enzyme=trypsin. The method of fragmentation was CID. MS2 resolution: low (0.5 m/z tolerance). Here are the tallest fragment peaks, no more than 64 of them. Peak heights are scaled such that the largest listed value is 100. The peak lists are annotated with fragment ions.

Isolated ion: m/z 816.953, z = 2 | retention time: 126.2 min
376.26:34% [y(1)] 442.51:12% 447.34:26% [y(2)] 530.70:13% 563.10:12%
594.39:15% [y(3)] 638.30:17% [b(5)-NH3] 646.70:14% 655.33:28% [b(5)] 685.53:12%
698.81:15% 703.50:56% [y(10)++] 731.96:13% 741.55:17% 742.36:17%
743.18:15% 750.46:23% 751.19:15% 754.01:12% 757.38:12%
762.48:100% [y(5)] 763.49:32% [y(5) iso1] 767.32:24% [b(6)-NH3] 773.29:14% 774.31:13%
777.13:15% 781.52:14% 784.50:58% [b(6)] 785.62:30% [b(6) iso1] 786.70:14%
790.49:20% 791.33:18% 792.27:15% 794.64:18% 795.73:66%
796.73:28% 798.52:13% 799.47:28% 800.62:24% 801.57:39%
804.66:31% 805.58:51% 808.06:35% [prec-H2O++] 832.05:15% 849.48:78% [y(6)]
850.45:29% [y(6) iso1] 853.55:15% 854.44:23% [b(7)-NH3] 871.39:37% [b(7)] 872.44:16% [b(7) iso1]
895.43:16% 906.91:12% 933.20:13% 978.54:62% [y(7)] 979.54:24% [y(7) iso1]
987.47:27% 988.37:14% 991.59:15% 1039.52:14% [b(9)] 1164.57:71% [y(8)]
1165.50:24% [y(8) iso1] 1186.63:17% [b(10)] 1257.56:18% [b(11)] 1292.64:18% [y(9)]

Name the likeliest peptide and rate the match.
NILQWESPAFAK(tmt) (0.99)

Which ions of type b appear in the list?
b5, b6, b7, b9, b10 and b11.